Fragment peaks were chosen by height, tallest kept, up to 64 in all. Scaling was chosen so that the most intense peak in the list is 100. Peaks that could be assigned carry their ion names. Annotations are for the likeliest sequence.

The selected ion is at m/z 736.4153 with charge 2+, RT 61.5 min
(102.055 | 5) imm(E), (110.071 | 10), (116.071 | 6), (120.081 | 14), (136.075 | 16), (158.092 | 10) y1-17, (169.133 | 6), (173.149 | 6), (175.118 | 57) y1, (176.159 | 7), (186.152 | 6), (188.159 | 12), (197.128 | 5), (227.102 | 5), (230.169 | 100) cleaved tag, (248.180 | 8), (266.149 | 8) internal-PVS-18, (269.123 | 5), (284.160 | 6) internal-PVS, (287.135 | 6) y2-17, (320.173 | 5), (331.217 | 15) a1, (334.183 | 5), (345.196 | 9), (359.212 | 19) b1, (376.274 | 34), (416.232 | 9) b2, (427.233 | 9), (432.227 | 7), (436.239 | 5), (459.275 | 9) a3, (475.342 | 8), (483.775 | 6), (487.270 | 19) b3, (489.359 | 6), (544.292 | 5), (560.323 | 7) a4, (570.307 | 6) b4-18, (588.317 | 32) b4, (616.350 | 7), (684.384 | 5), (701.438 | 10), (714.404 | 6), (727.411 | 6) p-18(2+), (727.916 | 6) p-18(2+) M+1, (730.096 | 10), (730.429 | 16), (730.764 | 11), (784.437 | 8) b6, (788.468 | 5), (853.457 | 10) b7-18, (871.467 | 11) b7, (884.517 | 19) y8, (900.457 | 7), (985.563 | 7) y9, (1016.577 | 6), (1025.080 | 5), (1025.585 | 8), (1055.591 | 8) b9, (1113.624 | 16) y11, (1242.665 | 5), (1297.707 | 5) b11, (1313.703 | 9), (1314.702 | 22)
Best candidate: (tmt)-EGATPVSLALER
Confidence: near certain, 99%
Runners-up: n/a
Formula: C61[13C]4H111N16[15N]O21; Calculated mass: 1470.8245 Da; Matched intensity: 55%; Bond coverage: 8 of 11; Taxon: Mus musculus

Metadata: The sample is from Mus musculus. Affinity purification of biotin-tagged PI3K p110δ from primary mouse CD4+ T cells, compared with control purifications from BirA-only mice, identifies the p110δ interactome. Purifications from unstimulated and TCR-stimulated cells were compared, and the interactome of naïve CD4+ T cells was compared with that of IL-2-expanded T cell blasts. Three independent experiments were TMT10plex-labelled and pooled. The sample: material: CD4+ T cell blasts; extract: streptavidin affinity purification; mixed: p110δ-AviTag vs control pull-down, unstimulated vs TCR-stimulated. enzyme=trypsin. Data were collected with HCD fragmentation on Q Exactive Plus.